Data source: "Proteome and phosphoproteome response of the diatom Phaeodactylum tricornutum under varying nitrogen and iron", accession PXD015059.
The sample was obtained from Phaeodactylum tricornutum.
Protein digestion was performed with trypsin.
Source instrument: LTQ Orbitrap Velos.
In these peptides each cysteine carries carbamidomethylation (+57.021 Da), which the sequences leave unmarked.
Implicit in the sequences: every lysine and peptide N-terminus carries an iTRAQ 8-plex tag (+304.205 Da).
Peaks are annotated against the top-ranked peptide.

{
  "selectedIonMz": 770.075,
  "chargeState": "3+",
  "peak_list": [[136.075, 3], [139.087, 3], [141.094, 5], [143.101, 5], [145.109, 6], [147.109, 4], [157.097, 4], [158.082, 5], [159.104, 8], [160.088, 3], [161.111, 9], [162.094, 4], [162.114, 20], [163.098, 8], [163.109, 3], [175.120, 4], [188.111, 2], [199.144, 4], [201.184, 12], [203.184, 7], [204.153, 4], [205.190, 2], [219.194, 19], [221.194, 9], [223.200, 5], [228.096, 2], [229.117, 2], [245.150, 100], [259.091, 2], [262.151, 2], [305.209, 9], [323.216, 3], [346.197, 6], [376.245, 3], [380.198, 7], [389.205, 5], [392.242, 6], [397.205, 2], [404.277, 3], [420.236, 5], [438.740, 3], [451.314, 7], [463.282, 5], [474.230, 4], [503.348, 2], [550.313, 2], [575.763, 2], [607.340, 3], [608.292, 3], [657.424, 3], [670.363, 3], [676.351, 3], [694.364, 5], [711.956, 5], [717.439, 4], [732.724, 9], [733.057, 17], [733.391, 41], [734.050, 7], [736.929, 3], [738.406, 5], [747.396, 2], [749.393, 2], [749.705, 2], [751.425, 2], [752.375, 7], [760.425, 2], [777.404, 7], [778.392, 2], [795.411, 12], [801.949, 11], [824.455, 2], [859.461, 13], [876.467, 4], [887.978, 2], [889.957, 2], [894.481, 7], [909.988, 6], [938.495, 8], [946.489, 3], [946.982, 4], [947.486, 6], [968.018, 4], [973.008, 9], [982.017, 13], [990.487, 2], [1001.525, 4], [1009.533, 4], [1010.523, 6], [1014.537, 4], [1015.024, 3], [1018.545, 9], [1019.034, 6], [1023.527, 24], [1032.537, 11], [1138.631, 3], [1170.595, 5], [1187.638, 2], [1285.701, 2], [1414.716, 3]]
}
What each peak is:
  245.150 y2 +P[Oxidation]I
  346.197 y3 +T
  1138.631 y8
  1285.701 y9 +F
  1414.716 y10 +E
  392.242 b1 +S
  463.282 b2 +A
  550.313 b3 +S
  607.340 b4 +G
  694.364 b5 +S
  795.411 b6 +T
  894.481 b7 +V
  1023.527 b8 +E
  1170.595 b9 +F
  801.949 b10^2 +K
  859.461 b11^2 +D
  909.988 b12^2 +T
  938.495 b13^2 +G
  982.017 b14^2 +S
  1032.537 b15^2 +T
  676.351 b5-H2O
  777.404 b6-H2O
  876.467 b7-H2O
  973.008 b14-H2O^2
Potential peptides:
* SASGSTVEFKDTGSTP[Oxidation]I (0.75)
Precursor neutral mass: 2307.203 Da